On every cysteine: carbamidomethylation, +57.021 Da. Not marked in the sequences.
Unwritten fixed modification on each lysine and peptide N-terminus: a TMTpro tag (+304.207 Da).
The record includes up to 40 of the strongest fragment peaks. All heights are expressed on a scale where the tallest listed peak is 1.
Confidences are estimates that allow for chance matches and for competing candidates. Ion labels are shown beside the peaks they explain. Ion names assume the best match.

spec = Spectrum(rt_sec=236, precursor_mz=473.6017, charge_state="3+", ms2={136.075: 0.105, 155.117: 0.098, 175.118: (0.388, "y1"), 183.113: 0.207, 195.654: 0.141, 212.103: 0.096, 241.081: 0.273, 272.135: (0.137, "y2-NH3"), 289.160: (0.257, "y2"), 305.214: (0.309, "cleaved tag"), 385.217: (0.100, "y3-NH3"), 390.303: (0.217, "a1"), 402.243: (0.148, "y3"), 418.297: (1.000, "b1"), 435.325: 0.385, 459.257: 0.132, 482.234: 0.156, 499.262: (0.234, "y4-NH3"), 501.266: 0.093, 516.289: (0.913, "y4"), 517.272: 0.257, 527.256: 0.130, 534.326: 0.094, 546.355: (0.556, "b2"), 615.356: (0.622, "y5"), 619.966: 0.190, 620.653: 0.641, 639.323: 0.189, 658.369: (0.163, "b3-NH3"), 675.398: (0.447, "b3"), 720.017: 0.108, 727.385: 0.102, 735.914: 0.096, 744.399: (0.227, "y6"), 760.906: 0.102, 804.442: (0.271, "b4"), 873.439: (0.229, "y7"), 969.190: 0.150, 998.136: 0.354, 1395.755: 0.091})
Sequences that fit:
  LQEEVNINR (prob. 99%)
Modifications: only the fixed ones
Calculated mass: 1417.7850 Da
Intensity explained: 60%
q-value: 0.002
Taxon: Homo sapiens
Neutral mass: 1417.783 Da
Specificity: one end was not made by the enzyme
Stretches of unproven order: none

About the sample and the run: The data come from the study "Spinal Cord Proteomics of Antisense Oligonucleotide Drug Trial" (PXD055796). Organism of origin: Homo sapiens. Sample details: run type: fraction series; material: spinal cord tissue; extract: high-pH reversed-phase peptide fraction; fraction: 54. Proteins were proteolysed with trypsin. MS/MS on Orbitrap Astral, fragmentation by HCD.